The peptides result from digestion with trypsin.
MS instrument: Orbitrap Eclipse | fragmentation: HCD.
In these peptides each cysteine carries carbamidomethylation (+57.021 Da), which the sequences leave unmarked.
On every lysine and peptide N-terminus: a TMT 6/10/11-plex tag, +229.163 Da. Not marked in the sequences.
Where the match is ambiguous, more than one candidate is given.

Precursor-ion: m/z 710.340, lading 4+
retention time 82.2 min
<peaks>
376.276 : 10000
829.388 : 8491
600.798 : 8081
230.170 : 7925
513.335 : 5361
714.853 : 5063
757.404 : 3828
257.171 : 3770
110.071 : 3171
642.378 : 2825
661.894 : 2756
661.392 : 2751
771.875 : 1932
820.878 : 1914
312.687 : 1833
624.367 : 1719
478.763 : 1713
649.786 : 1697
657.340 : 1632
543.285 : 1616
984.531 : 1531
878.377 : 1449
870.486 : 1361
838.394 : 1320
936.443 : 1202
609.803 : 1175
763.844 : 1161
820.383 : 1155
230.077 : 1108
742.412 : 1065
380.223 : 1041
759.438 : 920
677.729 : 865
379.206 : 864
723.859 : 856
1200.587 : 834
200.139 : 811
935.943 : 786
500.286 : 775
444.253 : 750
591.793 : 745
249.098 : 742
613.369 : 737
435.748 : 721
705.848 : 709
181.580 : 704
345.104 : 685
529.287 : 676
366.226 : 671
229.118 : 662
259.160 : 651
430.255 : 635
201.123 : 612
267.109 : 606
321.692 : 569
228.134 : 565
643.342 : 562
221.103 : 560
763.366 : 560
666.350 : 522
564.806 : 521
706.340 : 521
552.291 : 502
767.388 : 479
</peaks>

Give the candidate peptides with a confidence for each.
MRLEQS(ph)EDLDNDVNLDEHK - 99%

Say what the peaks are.
110.071 → immonium H
200.139 → int NL-CO
201.123 → int DL-CO
228.134 → int NL
229.118 → int DL
230.077 → int DN
230.170 → tag ion
249.098 → int EH-H2O
257.171 → y(2)++
259.160 → b(2)++
267.109 → int EH
312.687 → y(3)-H2O++
321.692 → y(3)++
345.104 → int DND
376.276 → y(1)
379.206 → y(4)++
380.223 → b(4)++
435.748 → y(5)++
444.253 → b(5)++
478.763 → b(6)-H3PO4++
500.286 → b(2)-NH3
513.335 → y(2)
543.285 → b(7)-H3PO4++
600.798 → b(8)-H3PO4++
613.369 → b(3)-NH3
624.367 → y(3)-H2O
642.378 → y(3)
649.786 → b(8)++
657.340 → b(9)-H3PO4++
714.853 → b(10)-H3PO4++
742.412 → b(4)-NH3
757.404 → y(4)
759.438 → b(4)
763.844 → b(10)++
771.875 → b(11)-H3PO4++
829.388 → b(12)-H3PO4++
870.486 → y(5)
878.377 → b(12)++
935.943 → b(14)-H3PO4++
936.443 → b(14)-H3PO4++ 13C
984.531 → y(6)
1200.587 → b(8)-H3PO4

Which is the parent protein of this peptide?
Uncharacterized protein (PF3D7_1453200, Q8IKU5), residues 496 to 514.